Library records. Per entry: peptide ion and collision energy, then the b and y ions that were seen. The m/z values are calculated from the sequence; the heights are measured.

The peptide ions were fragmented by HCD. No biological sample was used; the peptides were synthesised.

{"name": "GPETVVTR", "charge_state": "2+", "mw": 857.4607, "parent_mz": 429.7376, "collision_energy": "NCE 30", "productMz": [155.081,175.119,276.167,284.124,375.235,385.172,401.227,474.303,575.351,684.356,704.394], "relInt": [544,194,158,196,494,65,326,450,999,41,798], "annotation": ["b2","y1","y2","b3","y3","b4","y7^2","y4","y5","b7","y6"]}

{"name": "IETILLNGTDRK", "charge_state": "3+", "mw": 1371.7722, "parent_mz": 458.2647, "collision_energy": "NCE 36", "productMz": [147.113,243.134,303.214,344.182,458.764,576.310,690.353,803.437,916.521], "relInt": [759,421,345,257,227,442,958,999,649], "annotation": ["y1","b2","y2","b3","y8^2","y5","y6","y7","y8"]}

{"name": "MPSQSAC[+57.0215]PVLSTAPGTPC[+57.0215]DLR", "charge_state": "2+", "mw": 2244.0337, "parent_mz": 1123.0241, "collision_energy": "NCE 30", "productMz": [175.119,229.101,288.203,316.133,444.191,531.223,602.260,660.313,762.291,818.383,915.435,958.412,986.472,1071.496,1087.520,1174.552,1287.636,1386.705,1483.757,1643.788,1714.825,1801.857], "relInt": [48,51,391,32,109,64,59,358,176,64,999,53,307,47,199,619,370,40,830,220,61,42], "annotation": ["y1","b2","y2","b3","b4","b5","b6","y5","b7","y7","y8","b9","y9","b10","y10","y11","y12","y13","y14","y15","y16","y17"]}

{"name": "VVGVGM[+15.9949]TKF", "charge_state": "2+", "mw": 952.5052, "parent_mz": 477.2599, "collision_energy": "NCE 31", "productMz": [166.086,199.144,256.166,294.181,378.191,395.229,427.726,542.264,599.286,698.354,755.376,854.444], "relInt": [71,360,150,115,13,105,17,30,292,46,999,162], "annotation": ["y1","b2","b3","y2","y7^2","y3","y8^2","y4","y5","y6","y7","y8"]}

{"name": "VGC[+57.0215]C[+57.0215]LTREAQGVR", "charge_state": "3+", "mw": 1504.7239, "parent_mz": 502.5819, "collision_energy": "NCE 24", "productMz": [157.097,175.119,317.128,331.209,408.228,458.752,459.267,477.158,515.294,524.239,595.309,675.324,703.835], "relInt": [69,51,33,27,29,75,31,15,98,39,251,405,999], "annotation": ["b2","y1","b3","y3","y7^2","y8^2","y4","b4","y9^2","b9^2","y10^2","y11^2","y12^2"]}

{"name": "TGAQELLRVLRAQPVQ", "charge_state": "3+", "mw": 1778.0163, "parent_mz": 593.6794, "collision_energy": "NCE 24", "productMz": [147.076,159.076,230.114,246.145,343.198,358.172,435.246,471.256,484.780,487.215,533.828,541.322,590.370,600.299,619.372,646.912,654.891,698.394,711.433,713.383,718.920,767.447,775.462,810.981,811.478,816.981,839.492,910.547], "relInt": [439,94,44,5,87,20,18,4,14,10,17,9,20,5,9,33,12,12,85,4,506,27,125,140,107,999,107,5], "annotation": ["y1","b2","b3","y2","y3","b4","b8^2","y4","b9^2","b5","y9^2","b10^2","y10^2","b6","b11^2","y11^2","b12^2","y6","y12^2","b7","b13^2","b14^2","y13^2","y14^2","y7","b15^2","y15^2","y8"]}

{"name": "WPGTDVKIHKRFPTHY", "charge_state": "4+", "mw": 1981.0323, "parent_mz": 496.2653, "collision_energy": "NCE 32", "productMz": [182.081,284.139,319.140,362.526,400.221,420.188,442.919,474.756,475.942,514.284,517.241,543.286,547.967,555.307,557.235,566.974,599.325,599.828,600.993,663.875,713.409,770.923,784.399,820.410,821.447,849.957,948.505,1085.564,1198.648], "relInt": [406,21,130,17,19,11,84,48,417,44,29,211,146,11,59,176,999,313,14,217,140,91,51,37,113,215,45,36,15], "annotation": ["y1","b2","y2","y8^3","y9^3","y3","y10^3","y7^2","y11^3","y12^3","y4","y8^2","y13^3","b14^3","b5","y14^3","y15^3","y9^2","b15^3","y10^2","y11^2","y12^2","b7","y6","y13^2","y14^2","y7","y8","y9"]}

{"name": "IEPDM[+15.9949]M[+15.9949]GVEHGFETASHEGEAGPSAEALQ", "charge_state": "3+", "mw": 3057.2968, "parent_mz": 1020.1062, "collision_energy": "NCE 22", "productMz": [147.076,243.134,260.160,331.198,460.240,715.362,772.384,838.850,843.421,905.374,1015.417,1043.928,1108.449,1143.968,1172.478,1264.521,1300.039,1302.552,1364.561,1400.079,1408.592,1456.621], "relInt": [631,201,427,152,145,38,123,29,84,21,34,23,151,300,168,64,190,24,327,999,345,864], "annotation": ["y1","b2","y2","y3","y4","y7","y8","b15^2","y9","b8","b18^2","b19^2","b20^2","b21^2","b22^2","b24^2","b25^2","y25^2","b26^2","b27^2","y27^2","b28^2"]}

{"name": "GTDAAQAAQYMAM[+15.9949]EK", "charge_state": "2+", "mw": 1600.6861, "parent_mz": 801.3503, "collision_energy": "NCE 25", "productMz": [147.113,159.076,274.103,276.155,345.140,416.178,423.191,494.228,544.236,593.765,615.273,625.268,686.310,772.840,788.332,814.369,916.390,977.432,987.427,1058.464,1186.523,1257.560], "relInt": [80,35,225,43,453,339,140,335,179,84,257,309,161,40,383,85,443,51,999,972,513,445], "annotation": ["y1","b2","b3","y2","b4","b5","y3","y4","b6","y10^2","b7","y5","b8","y14^2","y6","b9","y7","b10","y8","y9","y10","y11"]}

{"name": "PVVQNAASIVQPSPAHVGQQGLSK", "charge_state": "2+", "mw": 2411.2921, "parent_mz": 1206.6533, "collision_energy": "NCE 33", "productMz": [197.128,234.145,296.197,404.250,424.255,532.309,538.298,609.336,653.349,680.373,717.378,717.389,767.405,816.457,866.971,880.489,953.516,979.557,1024.553,1107.616,1108.593,1121.606,1208.638,1305.691,1433.750,1532.818,1645.902,1732.934,1803.971,1875.008], "relInt": [416,48,244,126,272,78,195,318,30,239,385,385,198,280,29,61,203,147,35,85,87,371,87,999,70,273,90,159,91,40], "annotation": ["b2","y2","b3","y4","b4","y5","b5","b6","y13^2","b7","y14^2","y7","b8","y8","y17^2","b9","y9","b10","y10","b11","y22^2","y11","y12","y13","y14","y15","y16","y17","y18","y19"]}

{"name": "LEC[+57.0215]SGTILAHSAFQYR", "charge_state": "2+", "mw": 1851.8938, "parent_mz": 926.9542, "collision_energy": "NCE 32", "productMz": [175.119,243.134,338.182,403.165,466.241,613.309,648.266,682.359,684.346,725.875,761.350,771.378,805.891,870.412,908.437,979.474,1082.530,1092.558,1205.643,1306.690,1363.712,1450.744,1610.774], "relInt": [178,178,83,128,102,140,149,131,211,101,87,627,411,179,932,948,72,999,251,148,183,233,125], "annotation": ["y1","b2","y2","b3","y3","y4","b6","y12^2","y5","y13^2","b7","y6","y14^2","y15^2","y7","y8","b10","y9","y10","y11","y12","y13","y14"]}